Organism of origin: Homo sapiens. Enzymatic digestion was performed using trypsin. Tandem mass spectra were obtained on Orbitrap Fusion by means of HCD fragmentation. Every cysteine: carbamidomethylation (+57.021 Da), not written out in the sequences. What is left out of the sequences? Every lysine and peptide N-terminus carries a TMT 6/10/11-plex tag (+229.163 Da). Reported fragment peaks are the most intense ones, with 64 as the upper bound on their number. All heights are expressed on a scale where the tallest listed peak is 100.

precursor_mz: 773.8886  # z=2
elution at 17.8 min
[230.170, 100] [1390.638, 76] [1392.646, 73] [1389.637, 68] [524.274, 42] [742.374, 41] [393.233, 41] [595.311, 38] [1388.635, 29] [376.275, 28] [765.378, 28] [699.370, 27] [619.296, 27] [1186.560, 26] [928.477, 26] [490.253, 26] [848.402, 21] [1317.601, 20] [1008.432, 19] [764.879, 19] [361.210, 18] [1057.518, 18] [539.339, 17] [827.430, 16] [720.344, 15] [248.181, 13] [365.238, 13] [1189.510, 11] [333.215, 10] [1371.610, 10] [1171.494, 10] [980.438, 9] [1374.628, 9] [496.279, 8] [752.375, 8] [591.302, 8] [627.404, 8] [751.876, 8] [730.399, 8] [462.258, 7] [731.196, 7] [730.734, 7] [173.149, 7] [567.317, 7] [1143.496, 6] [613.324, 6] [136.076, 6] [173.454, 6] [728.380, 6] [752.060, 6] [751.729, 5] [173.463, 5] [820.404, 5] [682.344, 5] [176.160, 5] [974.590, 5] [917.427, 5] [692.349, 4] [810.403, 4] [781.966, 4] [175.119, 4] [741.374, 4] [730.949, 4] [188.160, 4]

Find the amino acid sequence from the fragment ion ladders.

Precursor m/z = 773.8886, charge = 2+, neutral mass = 1545.763 Da.

Take water plus a proton (19.018) as the start and read the y series from the C-terminus:
y1 376.275: +357.257 = K(+229.16)
y2 539.339: +163.064 = Y
y3 699.370: +160.031 = C(+57.02)
y4 827.430: +128.060 = Q
y5 928.477: +101.047 = T
y6 1057.518: +129.041 = E
y7 1186.560: +129.042 = E
What remains between the final y ion and the whole peptide (MH+)? 360.21 = M with the terminal +229.16

b series, read from the N-terminus, beginning at a proton (1.007):
b1 361.210: +360.203 = M with the terminal +229.16
b2 490.253: +129.043 = E
b3 619.296: +129.043 = E
b4 720.344: +101.048 = T
b5 848.402: +128.058 = Q
b6 1008.432: +160.030 = C(+57.02)
b7 1171.494: +163.062 = Y
How far from the last b ion to MH+ minus water? 357.27 = K(+229.16)

The peptide in the match is MEETQCYK, at 1545.757 Da by calculation.

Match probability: 99%
Fragment matches: immonium Y at 136.076, cleaved tag at 230.170, a1 at 333.215, b1 at 361.210, y1 at 376.275, a2 at 462.258, b2 at 490.253, y2 at 539.339, a3 at 591.302, b3 at 619.296, y3-NH3 at 682.344, a4 at 692.349, y3 at 699.370, b4 at 720.344, prec-H2O(2+) at 764.879, prec-NH3(2+) at 765.378, y4-NH3 at 810.403, a5 at 820.404, y4 at 827.430, b5 at 848.402, y5 at 928.477, a6 at 980.438, b6 at 1008.432, y6 at 1057.518, a7 at 1143.496, b7 at 1171.494, y7 at 1186.560